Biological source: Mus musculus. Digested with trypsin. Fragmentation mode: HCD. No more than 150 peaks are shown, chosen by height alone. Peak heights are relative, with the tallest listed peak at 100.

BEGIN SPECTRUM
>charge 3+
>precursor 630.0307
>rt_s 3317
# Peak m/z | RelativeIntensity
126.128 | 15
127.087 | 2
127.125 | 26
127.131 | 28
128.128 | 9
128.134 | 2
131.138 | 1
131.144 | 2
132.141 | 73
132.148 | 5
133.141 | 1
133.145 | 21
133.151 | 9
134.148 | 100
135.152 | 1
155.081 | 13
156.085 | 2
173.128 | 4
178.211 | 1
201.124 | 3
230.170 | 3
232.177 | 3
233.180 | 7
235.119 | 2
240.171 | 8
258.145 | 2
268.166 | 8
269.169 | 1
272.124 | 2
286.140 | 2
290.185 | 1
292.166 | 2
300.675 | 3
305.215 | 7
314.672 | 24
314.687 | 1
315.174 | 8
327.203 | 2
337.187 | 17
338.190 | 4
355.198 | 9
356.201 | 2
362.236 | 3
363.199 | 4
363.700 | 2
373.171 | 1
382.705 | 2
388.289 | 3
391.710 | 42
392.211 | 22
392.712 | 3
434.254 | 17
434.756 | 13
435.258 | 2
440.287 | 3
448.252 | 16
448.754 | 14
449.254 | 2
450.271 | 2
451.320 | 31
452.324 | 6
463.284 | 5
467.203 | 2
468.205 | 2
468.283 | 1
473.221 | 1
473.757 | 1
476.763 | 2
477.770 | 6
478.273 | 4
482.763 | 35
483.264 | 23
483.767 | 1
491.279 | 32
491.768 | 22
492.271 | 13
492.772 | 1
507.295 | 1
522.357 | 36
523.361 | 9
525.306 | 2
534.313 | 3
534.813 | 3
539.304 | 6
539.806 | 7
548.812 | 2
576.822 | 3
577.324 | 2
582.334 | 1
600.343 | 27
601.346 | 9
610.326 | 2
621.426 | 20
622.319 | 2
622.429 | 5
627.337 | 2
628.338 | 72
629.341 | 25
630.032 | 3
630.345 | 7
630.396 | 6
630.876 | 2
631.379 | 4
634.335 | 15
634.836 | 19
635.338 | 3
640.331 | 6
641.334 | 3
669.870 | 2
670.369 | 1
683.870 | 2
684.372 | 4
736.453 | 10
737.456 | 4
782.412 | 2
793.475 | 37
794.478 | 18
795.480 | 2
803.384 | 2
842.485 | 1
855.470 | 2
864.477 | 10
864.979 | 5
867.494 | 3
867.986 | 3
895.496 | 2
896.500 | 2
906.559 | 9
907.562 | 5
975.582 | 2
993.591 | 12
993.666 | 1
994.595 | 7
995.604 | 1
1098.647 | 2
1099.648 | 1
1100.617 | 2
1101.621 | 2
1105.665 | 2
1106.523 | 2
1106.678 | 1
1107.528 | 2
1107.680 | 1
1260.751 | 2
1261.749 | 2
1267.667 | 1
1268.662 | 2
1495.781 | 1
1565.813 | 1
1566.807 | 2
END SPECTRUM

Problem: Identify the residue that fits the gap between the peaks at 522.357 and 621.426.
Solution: Taking the difference yields 99.069, in agreement with valine (V), residue mass 99.068.

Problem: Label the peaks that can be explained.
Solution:
451.320 → y1
522.357 → y2
621.426 → y3
736.453 → y4
793.475 → y5
906.559 → y6
993.591 → y7
1260.751 → y10
362.236 → b1
491.279 → b2
628.338 → b3
314.672 → b3²⁺
363.199 → b4²⁺
782.412 → b5
391.710 → b5²⁺
895.496 → b6
448.252 → b6²⁺
491.768 → b7²⁺
576.822 → b9²⁺
1267.667 → b10
634.335 → b10²⁺
683.870 → b11²⁺
975.582 → y7-H2O
610.326 → b3-H2O
382.705 → b5-H2O²⁺
482.763 → b7-H2O²⁺
539.304 → b8-H2O²⁺
463.284 → a2
600.343 → a3
630.032 → parent³⁺
127.087 → internal PG-CO
155.081 → internal PG
173.128 → internal LS-CO
201.124 → internal LS
235.119 → internal HP
258.145 → internal GLS
268.166 → internal PGL
272.124 → internal GDV
286.140 → internal IGD
355.198 → internal PGLS
373.171 → internal SIGD
468.283 → internal PGLSI
525.306 → internal PGLSIG
305.215 → cleaved tag
126.128 → reporter
127.125 → reporter
127.131 → reporter
128.128 → reporter
128.134 → reporter
131.138 → reporter
131.144 → reporter
132.141 → reporter
132.148 → reporter
133.141 → reporter
133.145 → reporter
133.151 → reporter
134.148 → reporter
135.152 → reporter
156.085 → internal PG 13C
269.169 → internal PGL 13C
315.174 → b3²⁺ 13C
356.201 → internal PGLS 13C
363.700 → b4²⁺ 13C
392.211 → b5²⁺ 13C
392.712 → b5²⁺ 13C2
448.754 → b6²⁺ 13C
449.254 → b6²⁺ 13C2
452.324 → y1 13C
483.264 → b7-H2O²⁺ 13C
483.767 → b7-H2O²⁺ 13C2
492.271 → b7²⁺ 13C
492.772 → b7²⁺ 13C2
523.361 → y2 13C
539.806 → b8-H2O²⁺ 13C
577.324 → b9²⁺ 13C
601.346 → a3 13C
622.429 → y3 13C
629.341 → b3 13C
630.345 → b3 13C2
634.836 → b10²⁺ 13C
635.338 → b10²⁺ 13C2
737.456 → y4 13C
794.478 → y5 13C
795.480 → y5 13C2
896.500 → b6 13C
907.562 → y6 13C
994.595 → y7 13C
995.604 → y7 13C2
1261.749 → y10 13C
1268.662 → b10 13C

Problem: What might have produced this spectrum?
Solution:
  [+304.2071]-GEHPGLSIGDVAK[+304.2071] 0.99

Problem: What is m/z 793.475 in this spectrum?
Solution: m/z 793.475 is labelled y5, which refers to the last 5 residues (GDVAK), charge 1+.

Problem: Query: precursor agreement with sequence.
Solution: Calc. m/z 630.0310, error -0.4 ppm.

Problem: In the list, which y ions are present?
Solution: y1, y2, y3, y4, y5, y6, y7 and y10.

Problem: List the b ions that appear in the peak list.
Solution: b1, b2, b3, b4, b5, b6, b7, b9, b10 and b11.